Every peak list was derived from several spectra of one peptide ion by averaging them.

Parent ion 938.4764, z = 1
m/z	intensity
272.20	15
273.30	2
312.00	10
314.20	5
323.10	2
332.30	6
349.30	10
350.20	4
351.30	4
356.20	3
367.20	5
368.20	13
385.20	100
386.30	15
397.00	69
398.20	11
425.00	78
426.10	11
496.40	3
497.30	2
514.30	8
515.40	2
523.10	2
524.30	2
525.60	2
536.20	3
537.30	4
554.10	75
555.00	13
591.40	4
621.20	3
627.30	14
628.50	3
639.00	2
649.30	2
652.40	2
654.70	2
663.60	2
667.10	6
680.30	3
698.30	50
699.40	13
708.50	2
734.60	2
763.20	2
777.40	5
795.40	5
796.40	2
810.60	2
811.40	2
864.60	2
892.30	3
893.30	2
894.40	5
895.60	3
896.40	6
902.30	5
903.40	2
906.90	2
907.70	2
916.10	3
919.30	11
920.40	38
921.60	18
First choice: C[Pyro-carbamidomethyl]PAIEIPR, near certain, 99%
Backbone bonds with an ion: 5 of 7
Species: Escherichia coli
Fragment matches:
272.20	15	y2+
273.30	2	unassigned
312.00	10	b3+
314.20	5	unassigned
323.10	2	unassigned
332.30	6	unassigned
349.30	10	unassigned
350.20	4	unassigned
351.30	4	unassigned
356.20	3	unassigned
367.20	5	unassigned
368.20	13	y3-NH3+
385.20	100	y3+
386.30	15	y3+ iso1
397.00	69	a4+
398.20	11	unassigned
425.00	78	b4+
426.10	11	b4+ iso1
496.40	3	unassigned
497.30	2	unassigned
514.30	8	unassigned
515.40	2	unassigned
523.10	2	unassigned
524.30	2	unassigned
525.60	2	unassigned
536.20	3	unassigned
537.30	4	unassigned
554.10	75	b5+
555.00	13	b5+ iso1
591.40	4	unassigned
621.20	3	unassigned
627.30	14	y5+
628.50	3	unassigned
639.00	2	unassigned
649.30	2	unassigned
652.40	2	unassigned
654.70	2	unassigned
663.60	2	unassigned
667.10	6	unassigned
680.30	3	unassigned
698.30	50	y6+
699.40	13	y6+ iso1
708.50	2	unassigned
734.60	2	unassigned
763.20	2	unassigned
777.40	5	unassigned
795.40	5	unassigned
796.40	2	unassigned
810.60	2	unassigned
811.40	2	unassigned
864.60	2	unassigned
892.30	3	unassigned
893.30	2	unassigned
894.40	5	unassigned
895.60	3	unassigned
896.40	6	unassigned
902.30	5	unassigned
903.40	2	unassigned
906.90	2	unassigned
907.70	2	unassigned
916.10	3	unassigned
919.30	11	unassigned
920.40	38	p-H2O+
921.60	18	unassigned

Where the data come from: The sample was sourced from Escherichia coli. Fragmentation: CID. Expect fragment mass errors of up to 0.5 m/z.